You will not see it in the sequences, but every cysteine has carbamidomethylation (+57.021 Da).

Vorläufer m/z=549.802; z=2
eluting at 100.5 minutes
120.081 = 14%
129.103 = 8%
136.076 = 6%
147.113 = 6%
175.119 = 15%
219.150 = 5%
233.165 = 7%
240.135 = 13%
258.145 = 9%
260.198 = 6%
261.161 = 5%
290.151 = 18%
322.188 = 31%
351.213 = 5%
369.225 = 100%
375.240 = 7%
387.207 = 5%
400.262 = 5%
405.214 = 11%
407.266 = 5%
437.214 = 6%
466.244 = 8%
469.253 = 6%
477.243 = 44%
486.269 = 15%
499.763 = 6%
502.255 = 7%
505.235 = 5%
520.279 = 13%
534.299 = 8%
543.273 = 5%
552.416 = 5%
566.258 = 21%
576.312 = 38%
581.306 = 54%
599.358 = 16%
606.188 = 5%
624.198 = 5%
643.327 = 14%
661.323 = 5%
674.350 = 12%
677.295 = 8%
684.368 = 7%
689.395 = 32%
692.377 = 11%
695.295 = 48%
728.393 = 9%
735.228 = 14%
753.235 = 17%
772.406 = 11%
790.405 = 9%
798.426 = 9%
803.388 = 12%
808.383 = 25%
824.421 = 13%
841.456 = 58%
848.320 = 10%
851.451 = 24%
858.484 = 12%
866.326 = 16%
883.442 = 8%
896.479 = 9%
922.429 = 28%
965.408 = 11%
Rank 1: GSIFIPDPPR (prob. 99%)
Bond coverage: 5 of 9; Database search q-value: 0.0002; Source protein: fructose-bisphosphatase (BN1205_043910, B6KIC4); Organism: Toxoplasma gondii; Observed mass: 1097.589 Da
Interpreted peaks: y1 (175.12); y3 (369.23); y5 (581.31); y7 (841.46); b3 (258.15); b4 (405.21); y3-H2O (351.21); y4-H2O (466.24); b3-H2O (240.14); b4-H2O (387.21); F immonium (120.08)

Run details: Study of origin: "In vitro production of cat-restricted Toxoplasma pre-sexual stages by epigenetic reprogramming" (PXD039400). The study covers Homo sapiens and Toxoplasma gondii RH. Proteolytic enzyme: trypsin. The experiment used Q Exactive HF as its mass spectrometer.